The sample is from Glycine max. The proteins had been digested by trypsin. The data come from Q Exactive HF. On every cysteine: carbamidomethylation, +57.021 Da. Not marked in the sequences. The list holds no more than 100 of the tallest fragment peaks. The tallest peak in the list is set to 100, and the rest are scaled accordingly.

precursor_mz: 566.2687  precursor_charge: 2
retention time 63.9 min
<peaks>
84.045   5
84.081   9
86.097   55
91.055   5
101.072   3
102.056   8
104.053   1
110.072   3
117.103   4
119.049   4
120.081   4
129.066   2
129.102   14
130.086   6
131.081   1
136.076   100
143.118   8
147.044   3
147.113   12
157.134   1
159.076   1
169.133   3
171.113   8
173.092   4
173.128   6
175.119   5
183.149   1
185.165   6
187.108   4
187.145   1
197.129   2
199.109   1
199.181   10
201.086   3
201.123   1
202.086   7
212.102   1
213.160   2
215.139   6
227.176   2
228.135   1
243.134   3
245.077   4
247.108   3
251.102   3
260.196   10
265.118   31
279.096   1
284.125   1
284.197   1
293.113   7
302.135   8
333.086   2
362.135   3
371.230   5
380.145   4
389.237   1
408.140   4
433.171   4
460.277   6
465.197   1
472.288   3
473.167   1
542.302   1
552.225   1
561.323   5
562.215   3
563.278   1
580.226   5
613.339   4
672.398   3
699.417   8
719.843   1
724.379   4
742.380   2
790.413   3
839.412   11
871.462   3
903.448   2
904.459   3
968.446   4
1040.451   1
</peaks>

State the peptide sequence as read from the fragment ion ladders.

Precursor (2+) at m/z 566.2687: neutral mass 1130.523 Da.

Reading the y ions from the C-terminus, with water plus a proton (19.018) as the start:
y1 147.113: +128.095 = K
y2 260.196: +113.083 = L/I
y3 389.237: +129.041 = E
y4 460.277: +71.040 = A
y5 561.323: +101.046 = T
y6 724.379: +163.056 = Y
y7 839.412: +115.033 = D
Final y -> MH+: 292.12 = a gap, perhaps E + Y

For the b series, read from the N-terminus and start from a proton (1.007):
b2 293.113: +292.106 = a gap, perhaps E + Y
b3 408.140: +115.027 = D

From these steps alone: [292.106]DYTAELK. Leu and Ile weigh the same, so both are written L.

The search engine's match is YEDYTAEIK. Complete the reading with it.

The gap of 292.106 is YE, calculated 292.106.
Peptide mass: 1130.513 Da (calculated).

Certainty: 99%
Annotation: 136.076 -> immonium Y, 86.097 -> immonium L/I, 265.118 -> a2+, 129.102 -> y1-H2O+, 147.113 -> y1+, 839.412 -> y7+, 260.196 -> y2+, 84.081 -> immonium K-NH3, 102.056 -> immonium E, 302.135 -> internal TAE, 293.113 -> b2+, 215.139 -> internal EI-CO, 130.086 -> y1-NH3+, 460.277 -> y4+, 84.045 -> immonium E-H2O, 561.323 -> y5+, 371.230 -> y3-H2O+, 408.140 -> b3+, 724.379 -> y6+, 380.145 -> a3+, 173.092 -> internal TA, 245.077 -> internal ED, 243.134 -> internal EI, 251.102 -> internal DY-CO, 201.086 -> internal AE, 389.237 -> y3+, 465.197 -> internal YTAE, 284.125 -> internal TAE-H2O, 279.096 -> internal DY